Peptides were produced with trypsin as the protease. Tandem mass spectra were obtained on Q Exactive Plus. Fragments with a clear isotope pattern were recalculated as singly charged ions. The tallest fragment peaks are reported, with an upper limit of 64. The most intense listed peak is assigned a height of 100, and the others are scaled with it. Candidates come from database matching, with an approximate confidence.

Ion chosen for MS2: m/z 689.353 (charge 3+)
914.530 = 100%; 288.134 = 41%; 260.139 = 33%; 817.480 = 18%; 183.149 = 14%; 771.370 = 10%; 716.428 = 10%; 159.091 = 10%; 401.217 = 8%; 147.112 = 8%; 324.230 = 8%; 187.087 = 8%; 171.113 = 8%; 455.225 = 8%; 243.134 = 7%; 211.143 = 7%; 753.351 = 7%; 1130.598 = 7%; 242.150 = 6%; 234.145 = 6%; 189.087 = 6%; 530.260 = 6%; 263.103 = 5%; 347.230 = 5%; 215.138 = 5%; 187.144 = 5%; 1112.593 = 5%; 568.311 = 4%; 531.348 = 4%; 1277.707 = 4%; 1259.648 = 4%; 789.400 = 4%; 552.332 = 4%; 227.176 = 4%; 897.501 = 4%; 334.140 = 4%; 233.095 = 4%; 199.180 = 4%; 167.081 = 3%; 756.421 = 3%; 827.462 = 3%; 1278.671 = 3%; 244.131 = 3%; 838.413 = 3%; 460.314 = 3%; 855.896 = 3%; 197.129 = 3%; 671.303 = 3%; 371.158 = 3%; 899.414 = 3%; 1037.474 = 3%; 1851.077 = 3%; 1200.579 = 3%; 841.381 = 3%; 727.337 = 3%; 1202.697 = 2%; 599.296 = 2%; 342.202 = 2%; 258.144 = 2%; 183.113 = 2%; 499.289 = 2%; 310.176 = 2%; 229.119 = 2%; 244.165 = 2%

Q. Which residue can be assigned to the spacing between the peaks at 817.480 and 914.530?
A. The gap comes to 97.050. The residue that fits is proline (P), residue mass 97.053.

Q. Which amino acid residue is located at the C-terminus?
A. Lysine, symbol K.

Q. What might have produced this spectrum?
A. TWLESTAFDTPTANALLSK - 0.99

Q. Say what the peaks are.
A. {"y9": 914.530, "b2": 288.134, "a2": 260.139, "y8": 817.480, "b7-H2O": 771.370, "y7": 716.428, "Imm-W": 159.091, "b3": 401.217, "y1": 147.112, "internal PTANA": 455.225, "internal LE": 243.134, "y11": 1130.598, "y2": 234.145, "internal ST": 189.087, "b4": 530.260, "internal FD": 263.103, "y3": 347.230, "internal LE-CO": 215.138, "y11-H2O": 1112.593, "internal PTANAL": 568.311, "y5": 531.348, "y12-H2O": 1259.648, "internal LL": 227.176, "y9-NH3": 897.501, "internal AFD": 334.140, "internal LL-CO": 199.180, "y4": 460.314, "y10-H2O 2+": 499.289}